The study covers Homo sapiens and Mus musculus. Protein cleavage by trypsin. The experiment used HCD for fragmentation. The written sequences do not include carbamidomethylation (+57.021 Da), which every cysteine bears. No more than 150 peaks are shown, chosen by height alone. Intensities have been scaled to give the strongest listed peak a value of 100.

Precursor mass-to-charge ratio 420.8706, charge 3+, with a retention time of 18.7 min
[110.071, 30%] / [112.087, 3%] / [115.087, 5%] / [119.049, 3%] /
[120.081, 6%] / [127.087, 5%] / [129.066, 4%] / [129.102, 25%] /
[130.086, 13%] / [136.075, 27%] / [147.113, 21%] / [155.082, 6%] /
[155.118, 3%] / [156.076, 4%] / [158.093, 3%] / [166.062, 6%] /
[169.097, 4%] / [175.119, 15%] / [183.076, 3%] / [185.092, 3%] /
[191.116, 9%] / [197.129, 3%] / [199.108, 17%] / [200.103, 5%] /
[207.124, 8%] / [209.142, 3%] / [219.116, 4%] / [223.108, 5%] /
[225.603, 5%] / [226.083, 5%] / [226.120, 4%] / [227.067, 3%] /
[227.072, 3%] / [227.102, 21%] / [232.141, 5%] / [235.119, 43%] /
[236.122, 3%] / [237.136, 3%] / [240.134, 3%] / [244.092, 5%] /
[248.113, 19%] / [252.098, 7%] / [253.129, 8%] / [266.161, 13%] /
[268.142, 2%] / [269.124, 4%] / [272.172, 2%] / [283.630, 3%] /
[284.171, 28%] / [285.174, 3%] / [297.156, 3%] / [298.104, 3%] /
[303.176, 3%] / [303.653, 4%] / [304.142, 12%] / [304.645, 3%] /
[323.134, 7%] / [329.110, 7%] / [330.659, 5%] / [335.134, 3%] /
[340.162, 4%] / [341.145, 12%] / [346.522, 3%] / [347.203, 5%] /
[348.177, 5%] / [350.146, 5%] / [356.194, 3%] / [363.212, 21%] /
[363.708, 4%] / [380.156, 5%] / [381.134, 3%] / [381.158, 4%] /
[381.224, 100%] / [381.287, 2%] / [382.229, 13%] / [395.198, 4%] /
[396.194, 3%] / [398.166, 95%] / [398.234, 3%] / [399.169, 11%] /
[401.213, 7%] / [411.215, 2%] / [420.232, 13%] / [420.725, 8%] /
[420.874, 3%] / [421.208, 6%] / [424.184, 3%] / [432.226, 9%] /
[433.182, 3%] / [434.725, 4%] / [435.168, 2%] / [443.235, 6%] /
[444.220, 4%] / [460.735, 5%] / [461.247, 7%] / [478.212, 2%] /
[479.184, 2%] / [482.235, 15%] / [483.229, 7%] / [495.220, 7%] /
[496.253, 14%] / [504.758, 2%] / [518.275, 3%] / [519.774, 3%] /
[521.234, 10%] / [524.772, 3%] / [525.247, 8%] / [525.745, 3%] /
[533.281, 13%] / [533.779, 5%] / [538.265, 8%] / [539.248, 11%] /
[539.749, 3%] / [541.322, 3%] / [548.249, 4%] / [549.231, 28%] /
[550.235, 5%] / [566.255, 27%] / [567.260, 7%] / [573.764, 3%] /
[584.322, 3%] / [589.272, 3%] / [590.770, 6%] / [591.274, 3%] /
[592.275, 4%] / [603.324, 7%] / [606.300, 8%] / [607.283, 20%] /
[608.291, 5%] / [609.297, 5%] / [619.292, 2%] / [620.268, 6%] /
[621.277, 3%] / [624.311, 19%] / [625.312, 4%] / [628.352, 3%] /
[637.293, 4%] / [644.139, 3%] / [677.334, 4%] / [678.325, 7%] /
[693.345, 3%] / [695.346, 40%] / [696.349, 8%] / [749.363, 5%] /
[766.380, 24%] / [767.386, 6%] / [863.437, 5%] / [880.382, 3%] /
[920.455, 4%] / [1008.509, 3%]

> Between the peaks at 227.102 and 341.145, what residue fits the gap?
Difference 114.043, in line with asparagine (N) (residue mass 114.043).

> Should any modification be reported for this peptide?
No, nothing to report.

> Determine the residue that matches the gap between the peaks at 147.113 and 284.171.
Observed 137.058, residue mass 137.059, matched to histidine (H).

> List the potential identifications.
PENGPAAQDPHK
Estimated confidence: near certain
Not ruled out: none

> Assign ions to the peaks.
y1 147.113
y2 284.171
y3 381.224
y3 2+ 191.116
y4 496.253
y5 624.311
y6 695.346
y6 2+ 348.177
y7 766.380
y8 863.437
y8 2+ 432.226
y9 920.455
y9 2+ 460.735
b2 227.102
b3 341.145
b4 398.166
b5 495.220
b6 566.255
b7 637.293
b9 880.382
y1-H2O 129.102
y1-NH3 130.086
y2-H2O 266.161
y3-H2O 363.212
y5-H2O 606.300
y5-NH3 607.283
y5-H2O 2+ 303.653
y5-NH3 2+ 304.142
y6-H2O 677.334
y6-NH3 678.325
y7-NH3 749.363
y11-NH3 2+ 573.764
b3-H2O 323.134
b4-H2O 380.156
b6-H2O 548.249
b6-NH3 549.231
b7-NH3 620.268
a2 199.108
a6 538.265
a7 609.297
GP-CO internal 127.087
GP internal 155.082
PA internal 169.097
AQ internal 200.103
PH-CO internal 207.124
EN-H2O internal 226.083
GPA internal 226.120
PH internal 235.119
PAA internal 240.134
EN internal 244.092
NGP internal 269.124
GPAA internal 297.156
NGPA internal 340.162
DPH internal 350.146
imm. H 110.071
PH internal 13C 236.122
y2 13C 285.174
y5-NH3 2+ 13C 304.645
y3 13C 382.229
b4 13C 399.169
b6-NH3 13C 550.235
b6 13C 567.260
y5-NH3 13C 608.291
b7-NH3 13C 621.277
y5 13C 625.312
y6 13C 696.349
y7 13C 767.386

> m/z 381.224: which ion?
m/z 381.224 is y3: the last 3 residues (PHK), charge 1+.

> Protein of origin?
2-oxoglutarate dehydrogenase complex component E1 (Ogdh, Q60597, Mus musculus), residues 886 to 897.